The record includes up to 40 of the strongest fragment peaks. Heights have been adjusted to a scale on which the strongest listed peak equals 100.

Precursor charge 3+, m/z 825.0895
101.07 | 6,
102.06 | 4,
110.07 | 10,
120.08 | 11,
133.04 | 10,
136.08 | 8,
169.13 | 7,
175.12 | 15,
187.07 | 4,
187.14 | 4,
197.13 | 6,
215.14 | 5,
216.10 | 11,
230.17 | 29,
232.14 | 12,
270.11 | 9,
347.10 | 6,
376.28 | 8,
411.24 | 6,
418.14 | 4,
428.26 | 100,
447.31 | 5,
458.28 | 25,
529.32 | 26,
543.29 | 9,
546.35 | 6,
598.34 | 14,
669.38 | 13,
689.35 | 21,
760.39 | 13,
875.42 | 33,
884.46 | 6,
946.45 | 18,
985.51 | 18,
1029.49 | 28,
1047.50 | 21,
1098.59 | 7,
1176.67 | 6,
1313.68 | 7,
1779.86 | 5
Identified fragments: 175.12 [y1 +R]; 232.14 [y2 +G]; 428.26 [y4 +PV]; 543.29 [y5 +D]; 884.46 [y8 +NNI]; 985.51 [y9 +T]; 1098.59 [y10 +I]; 1313.68 [y12 +SQ]; 458.28 [b1 +[TMT6plex]-K[Succinyl]]; 529.32 [b2 +A]; 689.35 [b3 +C[Carbamidomethyl]]; 760.39 [b4 +A]; 875.42 [b5 +D]; 946.45 [b6 +A]; 1047.50 [b7 +T]; 411.24 [y4-NH3]; 1029.49 [b7-H2O]; 169.13 [internal PV-CO]; 187.07 [internal AD]; 187.14 [internal TL-CO]; 197.13 [internal PV]; 215.14 [internal TL]; 216.10 [internal SQ]; 347.10 [internal C[Carbamidomethyl]AD]; 418.14 [internal AC[Carbamidomethyl]AD]; 101.07 [imm. Q]; 133.04 [imm. C(cam)]; 230.17 [intact tag]
Putative peptide: [TMT6plex]-K[Succinyl]AC[Carbamidomethyl]ADATLSQITNNIDPVGR
Estimated confidence: 0.90
Elemental formula: C100[13C]4H174N29[15N]O37S | Theoretical neutral mass: 2472.2481 Da | Matched intensity: 82% | Cleavages seen: 15 of 19 | Observed mass: 2472.247 Da

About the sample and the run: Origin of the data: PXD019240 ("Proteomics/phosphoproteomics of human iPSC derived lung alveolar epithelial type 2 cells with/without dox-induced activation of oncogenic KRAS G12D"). Source species: Homo sapiens. Recorded for this sample: strain: iPSC line with NKX2-1 GFP and SFTPC tdTomato reporters; material: iPSC-derived alveolar epithelial type 2 cells; genotype: doxycycline-inducible KRAS G12D in AAVS1; extract: whole proteome; tmt mix: doxycycline vs vehicle. For digestion, trypsin was used. Tandem mass spectra were obtained on Q Exactive HF-X. Charge deconvolution was applied to those fragments whose charge was readable.